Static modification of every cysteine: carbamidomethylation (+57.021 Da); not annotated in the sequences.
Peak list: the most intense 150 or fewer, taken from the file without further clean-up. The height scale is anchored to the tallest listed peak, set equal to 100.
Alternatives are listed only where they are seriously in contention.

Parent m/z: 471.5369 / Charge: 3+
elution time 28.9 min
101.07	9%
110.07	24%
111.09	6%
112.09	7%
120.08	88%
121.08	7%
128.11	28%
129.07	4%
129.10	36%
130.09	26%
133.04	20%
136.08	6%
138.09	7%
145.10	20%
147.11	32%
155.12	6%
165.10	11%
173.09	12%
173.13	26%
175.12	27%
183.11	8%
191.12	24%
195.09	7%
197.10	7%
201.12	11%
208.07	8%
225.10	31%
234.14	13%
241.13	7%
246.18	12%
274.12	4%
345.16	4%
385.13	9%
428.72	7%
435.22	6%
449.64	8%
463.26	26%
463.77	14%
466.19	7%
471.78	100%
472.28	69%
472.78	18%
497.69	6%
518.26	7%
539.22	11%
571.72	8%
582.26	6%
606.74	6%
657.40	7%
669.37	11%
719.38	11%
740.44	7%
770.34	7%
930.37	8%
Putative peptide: VTAFCDHM(+15.99)SNSK (firm)
Mods: oxidation on M8; Precursor mass error: +2.0 ppm; Cleavages seen: 6 of 11; Order taken from the database: V1-T2, A3-F4, C5-H7, S9-N10
Matched peaks:
110.07 imm(H)
120.08 imm(F)
121.08 imm(F) isotope
129.10 y1-H2O
130.09 y1-NH3
133.04 imm(C(cam))
147.11 y1
173.13 a2
183.11 b2-H2O
201.12 b2
234.14 y2
435.22 y4
497.69 y8^2
518.26 y5-CH4SO
582.26 y5
606.74 y10^2
770.34 y7-CH4SO
930.37 y8-CH4SO

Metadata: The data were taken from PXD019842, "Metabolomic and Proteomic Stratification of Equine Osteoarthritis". The sample was taken from Equus caballus. The protease used was trypsin. Spectra from Q Exactive.